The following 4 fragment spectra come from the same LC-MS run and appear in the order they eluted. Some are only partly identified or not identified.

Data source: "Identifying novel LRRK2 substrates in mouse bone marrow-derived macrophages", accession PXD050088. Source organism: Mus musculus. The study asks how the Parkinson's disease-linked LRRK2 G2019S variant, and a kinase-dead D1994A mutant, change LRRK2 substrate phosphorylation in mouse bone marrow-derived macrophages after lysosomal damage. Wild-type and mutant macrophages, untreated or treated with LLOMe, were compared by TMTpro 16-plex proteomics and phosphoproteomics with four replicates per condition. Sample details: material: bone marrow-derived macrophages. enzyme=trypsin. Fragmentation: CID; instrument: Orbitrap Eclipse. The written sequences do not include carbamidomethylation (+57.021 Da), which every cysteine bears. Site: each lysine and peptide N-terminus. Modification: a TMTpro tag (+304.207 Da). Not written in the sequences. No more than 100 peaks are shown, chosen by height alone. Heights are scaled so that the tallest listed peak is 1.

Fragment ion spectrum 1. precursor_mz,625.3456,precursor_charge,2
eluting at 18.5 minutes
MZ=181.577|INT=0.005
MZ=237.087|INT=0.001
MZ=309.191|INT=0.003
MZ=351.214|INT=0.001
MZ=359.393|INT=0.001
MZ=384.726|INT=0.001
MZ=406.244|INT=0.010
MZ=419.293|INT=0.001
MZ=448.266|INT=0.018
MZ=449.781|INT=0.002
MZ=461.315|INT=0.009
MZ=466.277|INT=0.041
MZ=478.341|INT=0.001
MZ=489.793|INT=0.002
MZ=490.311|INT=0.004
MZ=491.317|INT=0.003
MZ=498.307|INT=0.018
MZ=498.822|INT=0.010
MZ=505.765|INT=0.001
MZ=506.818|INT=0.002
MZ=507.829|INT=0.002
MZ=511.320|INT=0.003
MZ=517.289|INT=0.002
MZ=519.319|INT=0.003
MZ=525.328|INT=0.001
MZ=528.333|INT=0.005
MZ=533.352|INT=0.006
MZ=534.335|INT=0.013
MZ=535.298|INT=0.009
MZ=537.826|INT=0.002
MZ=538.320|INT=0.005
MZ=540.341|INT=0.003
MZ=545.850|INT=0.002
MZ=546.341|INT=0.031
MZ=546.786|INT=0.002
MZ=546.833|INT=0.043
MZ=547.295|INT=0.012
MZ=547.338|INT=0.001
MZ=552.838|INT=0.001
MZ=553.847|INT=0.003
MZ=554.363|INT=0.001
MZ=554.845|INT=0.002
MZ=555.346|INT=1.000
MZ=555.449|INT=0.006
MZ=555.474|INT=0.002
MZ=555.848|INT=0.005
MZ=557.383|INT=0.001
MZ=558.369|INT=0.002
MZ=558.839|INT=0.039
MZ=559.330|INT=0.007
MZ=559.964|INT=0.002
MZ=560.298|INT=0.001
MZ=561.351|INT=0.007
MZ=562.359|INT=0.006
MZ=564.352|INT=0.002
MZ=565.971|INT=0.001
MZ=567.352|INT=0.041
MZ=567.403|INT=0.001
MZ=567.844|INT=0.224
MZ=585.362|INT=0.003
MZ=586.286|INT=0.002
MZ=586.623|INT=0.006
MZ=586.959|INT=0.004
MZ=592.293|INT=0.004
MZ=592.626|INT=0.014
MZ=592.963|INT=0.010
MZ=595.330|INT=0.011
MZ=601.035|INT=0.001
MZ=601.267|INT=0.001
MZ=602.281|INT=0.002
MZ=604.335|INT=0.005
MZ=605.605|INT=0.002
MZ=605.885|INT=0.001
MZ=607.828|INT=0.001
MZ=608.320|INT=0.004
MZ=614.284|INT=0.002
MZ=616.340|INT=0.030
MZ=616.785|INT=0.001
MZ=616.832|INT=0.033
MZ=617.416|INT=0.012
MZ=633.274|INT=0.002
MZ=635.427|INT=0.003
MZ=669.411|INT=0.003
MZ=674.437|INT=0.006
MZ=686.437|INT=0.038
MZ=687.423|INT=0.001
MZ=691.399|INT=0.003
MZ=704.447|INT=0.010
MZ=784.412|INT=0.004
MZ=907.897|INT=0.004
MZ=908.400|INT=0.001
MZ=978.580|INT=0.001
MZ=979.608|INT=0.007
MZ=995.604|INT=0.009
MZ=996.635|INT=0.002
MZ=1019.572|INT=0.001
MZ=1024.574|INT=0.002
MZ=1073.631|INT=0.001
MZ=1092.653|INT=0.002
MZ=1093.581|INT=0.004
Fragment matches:
466.277,y4
633.274,y5 +S(ph)
461.315,b1 +R
617.416,b2 +R
784.412,b3 +S(ph)
351.214,y3-H2O
448.266,y4-H2O
535.298,y5-H3PO4
691.399,y6-H3PO4
686.437,b3-H3PO4
616.340,p-H2O++
616.832,p-NH3++
Interpretation: RRS(ph)PPPR (0.90)
Taxon: Mus musculus

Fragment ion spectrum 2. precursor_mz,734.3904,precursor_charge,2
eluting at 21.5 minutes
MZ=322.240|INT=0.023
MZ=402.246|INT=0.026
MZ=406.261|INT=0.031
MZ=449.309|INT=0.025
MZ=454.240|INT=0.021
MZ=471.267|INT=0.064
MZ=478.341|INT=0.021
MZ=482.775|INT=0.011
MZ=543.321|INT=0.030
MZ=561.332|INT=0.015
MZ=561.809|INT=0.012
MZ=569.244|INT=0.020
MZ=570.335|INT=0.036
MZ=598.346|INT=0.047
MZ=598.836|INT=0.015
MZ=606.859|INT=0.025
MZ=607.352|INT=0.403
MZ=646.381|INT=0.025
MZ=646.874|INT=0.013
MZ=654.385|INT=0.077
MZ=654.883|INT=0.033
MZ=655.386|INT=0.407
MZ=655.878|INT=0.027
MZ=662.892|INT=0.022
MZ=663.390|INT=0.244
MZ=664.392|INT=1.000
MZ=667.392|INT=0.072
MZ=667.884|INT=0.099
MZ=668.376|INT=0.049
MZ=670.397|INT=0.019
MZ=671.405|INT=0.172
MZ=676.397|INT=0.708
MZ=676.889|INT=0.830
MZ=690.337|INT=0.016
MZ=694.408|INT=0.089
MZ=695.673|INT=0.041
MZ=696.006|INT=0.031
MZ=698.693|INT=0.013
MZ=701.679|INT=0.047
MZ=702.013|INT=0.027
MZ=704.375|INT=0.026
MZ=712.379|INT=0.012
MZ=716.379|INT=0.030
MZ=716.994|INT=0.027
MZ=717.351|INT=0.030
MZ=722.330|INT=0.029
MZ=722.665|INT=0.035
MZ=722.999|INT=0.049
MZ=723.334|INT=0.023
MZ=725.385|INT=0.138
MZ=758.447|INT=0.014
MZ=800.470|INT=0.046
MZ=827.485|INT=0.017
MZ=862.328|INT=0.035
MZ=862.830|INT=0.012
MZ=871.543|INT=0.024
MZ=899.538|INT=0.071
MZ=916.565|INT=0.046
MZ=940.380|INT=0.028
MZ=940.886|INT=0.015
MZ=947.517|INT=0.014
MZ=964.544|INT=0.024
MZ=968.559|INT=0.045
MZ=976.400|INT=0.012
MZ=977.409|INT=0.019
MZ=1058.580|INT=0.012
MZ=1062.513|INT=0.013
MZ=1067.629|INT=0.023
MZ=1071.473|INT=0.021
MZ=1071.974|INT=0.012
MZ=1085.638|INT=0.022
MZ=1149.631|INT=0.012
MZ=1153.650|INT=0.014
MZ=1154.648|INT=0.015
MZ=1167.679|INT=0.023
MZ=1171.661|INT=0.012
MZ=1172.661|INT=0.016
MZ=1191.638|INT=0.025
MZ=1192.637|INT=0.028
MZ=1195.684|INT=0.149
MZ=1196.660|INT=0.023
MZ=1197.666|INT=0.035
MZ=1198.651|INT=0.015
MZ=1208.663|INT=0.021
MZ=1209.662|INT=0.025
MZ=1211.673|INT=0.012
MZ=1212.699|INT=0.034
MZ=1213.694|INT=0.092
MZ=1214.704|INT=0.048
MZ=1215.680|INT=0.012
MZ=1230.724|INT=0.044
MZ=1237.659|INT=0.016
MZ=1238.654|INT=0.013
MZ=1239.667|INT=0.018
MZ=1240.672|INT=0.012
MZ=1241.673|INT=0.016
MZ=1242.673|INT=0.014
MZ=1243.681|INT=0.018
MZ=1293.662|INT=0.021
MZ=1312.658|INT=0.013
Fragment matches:
402.246,y3 +VQR
569.244,y4 +S(ph)
1062.513,y8
406.261,b1 +T
543.321,b2 +H
800.470,b4 +TR
899.538,b5 +V
1293.662,b8 +S(ph)VQ
471.267,y4-H3PO4
570.335,y5-H3PO4
827.485,y7-H3PO4
964.544,y8-H3PO4
482.775,y8-H3PO4++
968.559,b6-H3PO4
1067.629,b7-H3PO4
1195.684,b8-H3PO4
598.346,b8-H3PO4++
871.543,a5
725.385,p-H2O++
Interpretation: THTRVS(ph)VQR (0.90)
Taxon: Mus musculus

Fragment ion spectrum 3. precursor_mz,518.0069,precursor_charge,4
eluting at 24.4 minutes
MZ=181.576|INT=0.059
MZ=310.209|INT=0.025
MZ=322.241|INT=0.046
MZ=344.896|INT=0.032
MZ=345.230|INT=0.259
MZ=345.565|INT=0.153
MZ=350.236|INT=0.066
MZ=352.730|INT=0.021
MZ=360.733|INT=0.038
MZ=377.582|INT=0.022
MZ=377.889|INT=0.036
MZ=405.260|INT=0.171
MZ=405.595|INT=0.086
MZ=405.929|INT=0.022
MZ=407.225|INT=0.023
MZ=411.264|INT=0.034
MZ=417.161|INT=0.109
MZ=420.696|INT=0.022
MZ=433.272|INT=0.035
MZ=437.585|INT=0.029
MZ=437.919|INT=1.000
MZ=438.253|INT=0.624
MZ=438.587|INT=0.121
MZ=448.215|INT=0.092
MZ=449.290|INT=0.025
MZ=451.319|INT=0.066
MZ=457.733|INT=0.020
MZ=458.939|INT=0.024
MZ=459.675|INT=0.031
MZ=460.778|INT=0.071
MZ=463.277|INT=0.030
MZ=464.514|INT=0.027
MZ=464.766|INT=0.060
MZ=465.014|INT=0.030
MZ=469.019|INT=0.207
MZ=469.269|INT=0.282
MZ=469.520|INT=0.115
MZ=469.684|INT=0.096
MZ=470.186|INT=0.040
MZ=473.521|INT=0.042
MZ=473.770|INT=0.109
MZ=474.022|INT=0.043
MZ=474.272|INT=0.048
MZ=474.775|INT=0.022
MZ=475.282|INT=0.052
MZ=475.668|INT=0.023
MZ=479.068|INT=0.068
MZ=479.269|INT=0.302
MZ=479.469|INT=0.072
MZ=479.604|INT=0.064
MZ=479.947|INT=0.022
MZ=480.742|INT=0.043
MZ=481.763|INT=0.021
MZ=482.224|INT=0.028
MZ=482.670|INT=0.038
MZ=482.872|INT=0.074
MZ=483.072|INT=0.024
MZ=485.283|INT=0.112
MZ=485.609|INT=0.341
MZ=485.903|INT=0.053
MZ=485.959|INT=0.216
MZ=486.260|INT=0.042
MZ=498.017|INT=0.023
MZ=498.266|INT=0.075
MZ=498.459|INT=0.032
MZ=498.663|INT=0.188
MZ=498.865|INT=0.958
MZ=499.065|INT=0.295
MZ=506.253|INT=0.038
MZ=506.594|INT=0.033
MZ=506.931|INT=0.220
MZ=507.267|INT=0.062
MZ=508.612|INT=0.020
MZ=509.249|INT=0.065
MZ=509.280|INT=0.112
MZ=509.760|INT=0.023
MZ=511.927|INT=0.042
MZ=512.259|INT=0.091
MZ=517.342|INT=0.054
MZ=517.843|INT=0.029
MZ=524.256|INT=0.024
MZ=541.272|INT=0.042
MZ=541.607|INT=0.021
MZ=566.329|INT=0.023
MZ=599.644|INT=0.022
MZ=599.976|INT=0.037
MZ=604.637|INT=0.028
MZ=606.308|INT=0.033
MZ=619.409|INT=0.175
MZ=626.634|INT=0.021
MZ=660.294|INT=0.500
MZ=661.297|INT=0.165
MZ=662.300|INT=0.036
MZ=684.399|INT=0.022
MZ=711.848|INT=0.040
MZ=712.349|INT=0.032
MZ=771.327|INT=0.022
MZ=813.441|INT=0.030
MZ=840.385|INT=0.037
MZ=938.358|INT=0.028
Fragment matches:
448.215,y4
660.294,y6 +PD
938.358,y8 +PT(ph)
469.684,y8++
566.329,b4++
377.889,b4+++
541.272,b8+++
840.385,y8-H3PO4
420.696,y8-H3PO4++
470.186,y8++ 13C
541.607,b8+++ 13C
661.297,y6 13C
662.300,y6 13C2
Interpretation: RAKS(ph)PT(ph)PDGSER (0.85)
Taxon: Mus musculus

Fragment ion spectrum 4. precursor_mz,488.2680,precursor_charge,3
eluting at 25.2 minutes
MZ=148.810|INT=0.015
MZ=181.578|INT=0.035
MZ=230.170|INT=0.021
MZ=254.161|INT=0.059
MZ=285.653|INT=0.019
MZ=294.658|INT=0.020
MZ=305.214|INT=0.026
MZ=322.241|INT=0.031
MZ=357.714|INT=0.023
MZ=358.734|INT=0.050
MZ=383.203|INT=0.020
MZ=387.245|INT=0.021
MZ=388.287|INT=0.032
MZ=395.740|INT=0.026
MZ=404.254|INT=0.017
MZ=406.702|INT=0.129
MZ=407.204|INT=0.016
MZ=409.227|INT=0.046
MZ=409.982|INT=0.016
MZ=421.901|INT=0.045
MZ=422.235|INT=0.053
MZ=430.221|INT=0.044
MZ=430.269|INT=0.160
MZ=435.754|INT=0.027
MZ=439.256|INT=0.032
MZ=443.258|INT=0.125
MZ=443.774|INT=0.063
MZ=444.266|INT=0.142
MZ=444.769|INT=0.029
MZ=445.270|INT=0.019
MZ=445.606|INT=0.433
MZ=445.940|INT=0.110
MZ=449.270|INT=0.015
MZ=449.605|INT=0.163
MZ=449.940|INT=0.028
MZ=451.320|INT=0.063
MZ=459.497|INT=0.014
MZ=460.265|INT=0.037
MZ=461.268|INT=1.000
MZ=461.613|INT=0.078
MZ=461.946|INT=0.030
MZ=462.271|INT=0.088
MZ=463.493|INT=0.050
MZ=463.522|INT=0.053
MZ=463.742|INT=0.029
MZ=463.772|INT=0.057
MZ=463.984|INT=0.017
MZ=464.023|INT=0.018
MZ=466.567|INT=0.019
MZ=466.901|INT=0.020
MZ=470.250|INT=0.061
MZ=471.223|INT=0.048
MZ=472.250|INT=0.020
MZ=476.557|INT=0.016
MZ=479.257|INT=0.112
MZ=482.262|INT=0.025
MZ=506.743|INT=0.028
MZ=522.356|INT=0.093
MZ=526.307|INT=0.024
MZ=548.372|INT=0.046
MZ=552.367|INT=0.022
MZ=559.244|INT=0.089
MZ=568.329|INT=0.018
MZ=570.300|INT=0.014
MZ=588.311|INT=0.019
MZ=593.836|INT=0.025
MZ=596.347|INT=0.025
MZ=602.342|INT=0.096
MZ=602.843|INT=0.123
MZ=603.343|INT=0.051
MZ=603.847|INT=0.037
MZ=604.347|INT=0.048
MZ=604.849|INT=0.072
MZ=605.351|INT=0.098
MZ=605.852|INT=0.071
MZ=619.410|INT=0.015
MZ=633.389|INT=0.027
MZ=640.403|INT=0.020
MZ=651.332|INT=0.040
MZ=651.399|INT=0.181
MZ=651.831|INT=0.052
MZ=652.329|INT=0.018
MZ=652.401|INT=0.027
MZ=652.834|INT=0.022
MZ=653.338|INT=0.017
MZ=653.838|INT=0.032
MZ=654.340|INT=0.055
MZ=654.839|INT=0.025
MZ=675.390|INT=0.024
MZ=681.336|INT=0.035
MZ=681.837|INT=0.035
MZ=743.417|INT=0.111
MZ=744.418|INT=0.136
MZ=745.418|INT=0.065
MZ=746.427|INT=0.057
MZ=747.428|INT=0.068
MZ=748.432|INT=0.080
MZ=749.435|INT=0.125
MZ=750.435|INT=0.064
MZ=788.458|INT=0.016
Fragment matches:
451.320,y1 +K
522.356,y2 +A
651.399,y3 +E
404.254,y4++ +R
559.244,b2 +SS(ph)
406.702,b4++ +PR
471.223,b5++ +E
506.743,b6++ +A
633.389,y3-H2O
395.740,y4-NH3++
443.774,y5-H2O++
444.266,y5-NH3++
461.268,b2-H3PO4
357.714,b4-H3PO4++
422.235,b5-H3PO4++
482.262,p-H2O+++
383.203,internal-PRE
305.214,cleaved tag
407.204,b4++ 13C
444.769,y5-NH3++ 13C
445.270,y5-NH3++ 13C2
462.271,b2-H3PO4 13C
652.401,y3 13C
Interpretation: SS(ph)PREAK (0.80); S(ph)SPREAK (0.15)
The site of the modification is ambiguous.
Taxon: Mus musculus